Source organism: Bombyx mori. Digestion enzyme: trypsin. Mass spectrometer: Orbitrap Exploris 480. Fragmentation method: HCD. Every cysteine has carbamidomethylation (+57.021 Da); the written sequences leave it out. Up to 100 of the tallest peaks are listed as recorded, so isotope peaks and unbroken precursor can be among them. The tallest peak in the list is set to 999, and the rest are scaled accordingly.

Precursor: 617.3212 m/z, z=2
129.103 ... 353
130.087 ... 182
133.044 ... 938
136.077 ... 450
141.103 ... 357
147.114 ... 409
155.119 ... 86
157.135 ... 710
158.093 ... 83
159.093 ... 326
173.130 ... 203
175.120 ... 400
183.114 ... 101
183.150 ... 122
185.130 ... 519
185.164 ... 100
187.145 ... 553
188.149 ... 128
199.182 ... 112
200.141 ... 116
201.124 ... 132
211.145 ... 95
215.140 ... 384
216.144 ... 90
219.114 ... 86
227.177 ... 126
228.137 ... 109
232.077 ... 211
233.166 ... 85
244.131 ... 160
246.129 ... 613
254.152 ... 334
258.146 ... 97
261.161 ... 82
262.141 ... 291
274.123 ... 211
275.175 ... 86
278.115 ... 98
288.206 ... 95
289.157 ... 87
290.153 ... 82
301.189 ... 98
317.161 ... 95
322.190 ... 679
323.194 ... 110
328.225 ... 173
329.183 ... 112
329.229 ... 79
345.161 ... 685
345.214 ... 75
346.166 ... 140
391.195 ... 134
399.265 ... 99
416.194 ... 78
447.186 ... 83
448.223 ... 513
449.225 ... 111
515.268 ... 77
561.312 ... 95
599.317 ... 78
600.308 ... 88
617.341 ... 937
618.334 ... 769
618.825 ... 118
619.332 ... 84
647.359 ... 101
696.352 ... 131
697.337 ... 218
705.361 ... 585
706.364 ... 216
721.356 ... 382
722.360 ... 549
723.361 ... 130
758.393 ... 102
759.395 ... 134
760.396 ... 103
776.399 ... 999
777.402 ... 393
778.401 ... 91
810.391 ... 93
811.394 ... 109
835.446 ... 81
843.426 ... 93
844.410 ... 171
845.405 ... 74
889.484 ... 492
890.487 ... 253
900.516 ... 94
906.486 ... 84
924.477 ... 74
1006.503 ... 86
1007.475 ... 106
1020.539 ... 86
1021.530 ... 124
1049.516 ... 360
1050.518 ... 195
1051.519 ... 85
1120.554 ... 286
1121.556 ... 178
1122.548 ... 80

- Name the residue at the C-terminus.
  Lysine (K).

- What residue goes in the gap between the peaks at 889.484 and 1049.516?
  Peak-to-peak difference 160.032; matches cysteine (C) with carbamidomethylation, residue mass 160.031.

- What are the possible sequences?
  {"IACLASGLWDK": "firm"}

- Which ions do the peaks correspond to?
  y1 +K 147.114
y2 +D 262.141
y3 +W 448.223
y4 +L 561.312
y6 +SG 705.361
y7 +A 776.399
y8 +L 889.484
y9 +C 1049.516
y10 +A 1120.554
b2 +IA 185.130
b3 +C 345.161
y1-H2O 129.103
y1-NH3 130.087
y2-H2O 244.131
y7-H2O 758.393
a2 157.135
int. SGL 258.146
int. LASG 329.183
imm C(cam) 133.044
imm W 159.093
b3 isotope 346.166
y3 isotope 449.225
y6 isotope 706.364
y7 isotope 777.402
y7 2nd isotope 778.401
y8 isotope 890.487
y9 isotope 1050.518
y9 2nd isotope 1051.519
y10 isotope 1121.556

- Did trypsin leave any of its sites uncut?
  No missed sites.

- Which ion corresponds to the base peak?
  Identity of m/z 776.399: y7 - the last 7 residues (ASGLWDK), charge 1+.

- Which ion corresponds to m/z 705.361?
  You are looking at y6 at m/z 705.361, which corresponds to the last 6 residues (SGLWDK), charge 1+.

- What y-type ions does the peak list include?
  y1, y2, y3, y4, y6, y7, y8, y9 and y10.